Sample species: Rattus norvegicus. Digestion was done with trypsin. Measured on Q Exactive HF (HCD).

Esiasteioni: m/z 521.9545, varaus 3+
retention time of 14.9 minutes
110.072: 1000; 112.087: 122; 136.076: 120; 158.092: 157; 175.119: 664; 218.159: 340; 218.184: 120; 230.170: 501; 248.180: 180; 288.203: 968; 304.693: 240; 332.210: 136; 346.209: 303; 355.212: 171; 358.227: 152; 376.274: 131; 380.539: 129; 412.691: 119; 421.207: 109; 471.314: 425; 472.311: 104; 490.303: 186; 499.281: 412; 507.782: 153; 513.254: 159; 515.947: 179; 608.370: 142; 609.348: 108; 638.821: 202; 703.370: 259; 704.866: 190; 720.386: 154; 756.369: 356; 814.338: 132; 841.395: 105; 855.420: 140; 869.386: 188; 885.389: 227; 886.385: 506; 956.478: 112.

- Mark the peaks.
  y1 +R (175.119) | y2 +I (288.203) | y6 (756.369) | y7 +V (855.420) | y8 +T (956.478) | b2 +[+229.1629]-GA (358.227) | b3 +L (471.314) | b4 +H (608.370) | b4++ (304.693) | b5++ +T (355.212) | b10++ (638.821) | y1-NH3 (158.092) | b5-H2O++ (346.209) | b8-H2O++ (507.782) | precursor-H2O+++ (515.947) | imm(H) (110.072) | imm(R-NH3) (112.087) | intact tag (230.170)

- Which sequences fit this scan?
  [+229.1629]-GALHTVSHEDIR (confidence 99%)

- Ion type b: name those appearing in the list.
  b2, b3, b4, b5 and b10.